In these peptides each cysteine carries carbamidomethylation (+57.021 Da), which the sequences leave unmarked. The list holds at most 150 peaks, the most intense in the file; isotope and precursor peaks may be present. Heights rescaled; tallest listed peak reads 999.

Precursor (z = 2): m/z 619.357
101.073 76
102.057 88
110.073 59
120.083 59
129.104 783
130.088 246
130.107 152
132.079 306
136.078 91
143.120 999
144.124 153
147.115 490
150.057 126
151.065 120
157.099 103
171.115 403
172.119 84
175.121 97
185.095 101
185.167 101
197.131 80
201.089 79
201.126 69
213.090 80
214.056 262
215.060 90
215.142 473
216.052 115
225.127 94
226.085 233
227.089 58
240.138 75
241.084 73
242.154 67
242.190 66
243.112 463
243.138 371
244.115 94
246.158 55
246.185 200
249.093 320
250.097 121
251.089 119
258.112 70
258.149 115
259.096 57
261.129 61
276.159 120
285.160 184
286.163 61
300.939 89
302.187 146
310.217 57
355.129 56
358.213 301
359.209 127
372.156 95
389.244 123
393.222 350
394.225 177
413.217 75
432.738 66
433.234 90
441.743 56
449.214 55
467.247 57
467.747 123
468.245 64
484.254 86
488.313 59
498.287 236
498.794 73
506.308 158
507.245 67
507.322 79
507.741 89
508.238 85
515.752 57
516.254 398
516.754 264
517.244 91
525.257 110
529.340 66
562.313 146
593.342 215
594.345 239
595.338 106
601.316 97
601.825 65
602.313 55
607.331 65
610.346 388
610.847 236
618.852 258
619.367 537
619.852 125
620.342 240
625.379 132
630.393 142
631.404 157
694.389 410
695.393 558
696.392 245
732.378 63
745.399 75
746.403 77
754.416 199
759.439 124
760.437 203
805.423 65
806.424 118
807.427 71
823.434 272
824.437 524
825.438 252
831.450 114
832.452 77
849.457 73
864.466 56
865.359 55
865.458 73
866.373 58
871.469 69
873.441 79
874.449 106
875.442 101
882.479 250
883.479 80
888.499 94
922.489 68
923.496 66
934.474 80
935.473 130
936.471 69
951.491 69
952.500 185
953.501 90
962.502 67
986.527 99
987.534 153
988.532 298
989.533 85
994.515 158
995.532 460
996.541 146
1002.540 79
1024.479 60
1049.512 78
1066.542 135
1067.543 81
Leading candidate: ELIQEHVIEK (0.90)
Formula: C55H92N14O18; Share of listed intensity explained: 24%; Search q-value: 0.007; Taxon: Carnobacterium maltaromaticum
Annotated peaks: 101.07 (Q immonium); 102.06 (a1); 110.07 (H immonium); 129.10 (y1-H2O); 130.09 (y1-NH3); 130.11 (y1-H2O iso1); 147.12 (y1); 215.14 (a2); 225.13 (b2-H2O); 243.14 (b2); 258.15 (y2-H2O); 276.16 (y2); 389.24 (y3); 432.74 (y7-H2O^2); 433.23 (y7-NH3^2); 441.74 (y7^2); 488.31 (y4); 498.29 (y8^2); 498.79 (y8^2 iso1); 610.35 (p-H2O^2); 610.85 (p-H2O^2 iso1); 625.38 (y5); 732.38 (b6-H2O); 754.42 (y6); 831.45 (b7-H2O); 832.45 (b7-H2O iso1); 849.46 (b7); 864.47 (y7-H2O); 865.46 (y7-NH3); 882.48 (y7); 883.48 (y7 iso1)
Likely interfering peptide: GLNQETSIM[Oxidation]VK/2 at m/z 618.33, with 171.12 (b2); 246.19 (y2); 285.16 (b3); 393.22 (y3); 413.22 (b4); 506.31 (y4); 593.34 (y5); 694.39 (y6); 823.43 (y7); 951.49 (y8)

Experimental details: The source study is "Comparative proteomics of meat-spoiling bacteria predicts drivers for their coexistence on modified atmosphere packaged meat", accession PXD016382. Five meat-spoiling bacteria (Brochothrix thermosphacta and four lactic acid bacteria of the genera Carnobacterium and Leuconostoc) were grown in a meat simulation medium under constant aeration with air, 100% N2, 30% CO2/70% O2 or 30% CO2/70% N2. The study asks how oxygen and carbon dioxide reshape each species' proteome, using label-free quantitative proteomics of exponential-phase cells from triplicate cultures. Recorded for this sample: material: bacterial cells; medium: meat simulation medium; time: exponential growth phase. The digest was prepared with trypsin. Acquisition: HCD on Q Exactive HF-X.